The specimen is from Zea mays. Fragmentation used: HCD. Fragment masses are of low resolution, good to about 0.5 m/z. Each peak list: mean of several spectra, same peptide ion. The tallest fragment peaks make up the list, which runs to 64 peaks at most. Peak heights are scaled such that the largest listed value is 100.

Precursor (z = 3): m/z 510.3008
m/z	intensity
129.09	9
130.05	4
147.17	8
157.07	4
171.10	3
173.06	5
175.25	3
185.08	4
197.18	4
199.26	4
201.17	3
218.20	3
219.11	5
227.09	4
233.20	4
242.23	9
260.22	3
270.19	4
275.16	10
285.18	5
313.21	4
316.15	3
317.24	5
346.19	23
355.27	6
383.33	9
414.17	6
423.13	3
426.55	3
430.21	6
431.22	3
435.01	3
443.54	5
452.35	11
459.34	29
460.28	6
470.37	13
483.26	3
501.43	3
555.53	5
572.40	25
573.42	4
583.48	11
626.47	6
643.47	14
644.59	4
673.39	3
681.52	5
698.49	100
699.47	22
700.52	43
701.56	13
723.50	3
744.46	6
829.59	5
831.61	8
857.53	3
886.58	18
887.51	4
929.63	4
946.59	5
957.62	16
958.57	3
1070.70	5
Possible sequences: {"RLISLDMGALLAGAK": 0.99}
Modifications: none | Theoretical neutral mass: 1527.8807 Da | Bonds covered: 13 of 14 | Residues the ladder does not order: R1-L2
Ions assigned: y1 (147.17) | y2 (218.20) | y3 (275.16) | y4 (346.19) | y5 (459.34) | y6 (572.40) | y7 (643.47) | y8 (700.52) | y9 (831.61) | y10 (946.59) | b2 (270.19) | b3 (383.33) | b4 (470.37) | b5 (583.48) | b6 (698.49) | b7 (829.59) | b8 (886.58) | b9 (957.62) | b10 (1070.70) | y2-17 (201.17) | y7-17 (626.47) | b4-18 (452.35) | b6-17 (681.52) | a2 (242.23) | a3 (355.27) | a1 or y1-18 (129.09) | y5 iso1 (460.28) | y6 iso1 (573.42) | y7 iso1 (644.59) | b6 iso1 (699.47) | y8 iso1 (701.56) | b8 iso1 (887.51) | b9 iso1 (958.57)